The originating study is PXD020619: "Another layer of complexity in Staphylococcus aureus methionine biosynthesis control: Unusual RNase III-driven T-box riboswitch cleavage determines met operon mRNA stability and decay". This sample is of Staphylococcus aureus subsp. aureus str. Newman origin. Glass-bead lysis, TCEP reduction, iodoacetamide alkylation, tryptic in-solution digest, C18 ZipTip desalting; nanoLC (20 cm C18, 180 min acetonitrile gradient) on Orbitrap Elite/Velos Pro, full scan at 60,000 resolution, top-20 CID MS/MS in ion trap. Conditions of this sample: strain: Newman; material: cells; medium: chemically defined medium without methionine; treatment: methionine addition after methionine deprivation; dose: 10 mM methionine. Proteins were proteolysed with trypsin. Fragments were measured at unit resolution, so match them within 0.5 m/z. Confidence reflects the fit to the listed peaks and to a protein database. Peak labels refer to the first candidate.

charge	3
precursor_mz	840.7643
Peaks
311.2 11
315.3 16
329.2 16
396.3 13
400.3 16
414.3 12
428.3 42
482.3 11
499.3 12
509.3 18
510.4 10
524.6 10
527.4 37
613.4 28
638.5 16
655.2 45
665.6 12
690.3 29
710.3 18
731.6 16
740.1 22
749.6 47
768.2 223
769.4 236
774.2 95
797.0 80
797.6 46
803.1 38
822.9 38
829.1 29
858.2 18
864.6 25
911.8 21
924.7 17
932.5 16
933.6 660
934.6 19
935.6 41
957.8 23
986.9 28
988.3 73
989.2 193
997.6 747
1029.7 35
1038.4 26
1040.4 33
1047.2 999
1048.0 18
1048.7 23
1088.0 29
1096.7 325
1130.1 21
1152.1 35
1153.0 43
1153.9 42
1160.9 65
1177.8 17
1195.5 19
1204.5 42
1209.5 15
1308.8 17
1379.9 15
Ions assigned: 613.4 y4, 749.6 y5, 864.6 y6, 935.6 y7, 1048.7 y8, 690.3 y11^2, 740.1 y12^2, 797.0 y13^2, 933.6 y15^2, 997.6 y16^2, 1047.2 y17^2, 1096.7 y18^2, 1160.9 y19^2, 774.2 y19^3, 1204.5 y20^2, 428.3 b4, 527.4 b5, 829.1 b15^2, 768.2 y19-H2O^3
Best match: ISQVVQWSNVAMEIADK(+8)WQNR(+10) 0.99
Molecular formula: C98[13C]12H172N26[15N]6O33S
Error: +0.0 ppm
Bonds covered: 14 of 20
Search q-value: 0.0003
Source protein: UPF0478 protein SAV1739 (SAV1739, Q99TC5)
Position in protein: 115-135
Neutral mass: 2519.271 Da
Order not fixed by the main ion series: W7-S8, A11-E13, W18-R21